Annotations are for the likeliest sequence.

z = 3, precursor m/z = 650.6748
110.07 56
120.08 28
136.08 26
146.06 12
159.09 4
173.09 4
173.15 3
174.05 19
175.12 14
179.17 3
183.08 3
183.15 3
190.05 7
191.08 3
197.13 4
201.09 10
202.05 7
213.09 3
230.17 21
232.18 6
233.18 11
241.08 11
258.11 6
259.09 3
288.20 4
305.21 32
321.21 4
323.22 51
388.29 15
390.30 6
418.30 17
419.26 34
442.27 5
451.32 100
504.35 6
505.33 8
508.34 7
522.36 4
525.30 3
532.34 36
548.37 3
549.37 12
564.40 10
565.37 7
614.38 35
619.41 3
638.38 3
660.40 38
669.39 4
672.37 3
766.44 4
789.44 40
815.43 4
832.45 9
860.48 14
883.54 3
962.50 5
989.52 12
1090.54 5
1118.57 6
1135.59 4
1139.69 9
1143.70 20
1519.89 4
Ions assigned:
* 451.32 = y1
* 614.38 = y2
* 832.45 = y3
* 1090.54 = y5
* 419.26 = b1
* 532.34 = b2
* 660.40 = b3
* 789.44 = b4
* 860.48 = b5
* 989.52 = b6
* 1118.57 = b7
* 815.43 = y3-NH3
* 504.35 = a2
* 173.09 = internal EA-CO
* 183.08 = internal EA-H2O
* 201.09 = internal EA
* 241.08 = internal EE-H2O
* 258.11 = internal QE
* 259.09 = internal EE
* 136.08 = imm(Y)
* 159.09 = imm(W)
* 305.21 = intact tag
Potential peptides:
* (+304.21)-NLQEAEEW(+31.99)YK(+304.21) | 90%
Mass error: -0.1 ppm
Explained intensity: 51%
Bond coverage: 9 of 9
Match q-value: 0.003
Order not fixed by the main ion series: none

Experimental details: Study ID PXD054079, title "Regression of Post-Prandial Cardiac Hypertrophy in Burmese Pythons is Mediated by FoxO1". Sample origin: Python bivittatus. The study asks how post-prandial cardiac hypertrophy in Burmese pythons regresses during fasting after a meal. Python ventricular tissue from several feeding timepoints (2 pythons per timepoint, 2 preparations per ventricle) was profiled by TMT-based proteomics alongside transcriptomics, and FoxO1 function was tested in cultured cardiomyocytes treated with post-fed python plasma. Recorded for this sample: material: heart ventricle tissue; mixed: pooled feeding timepoints (TMT multiplex). Proteins were proteolysed with trypsin. Spectra from Q Exactive HF-X. The peak lists were processed by MaxQuant, which moves fragments of known charge to their 1+ m/z.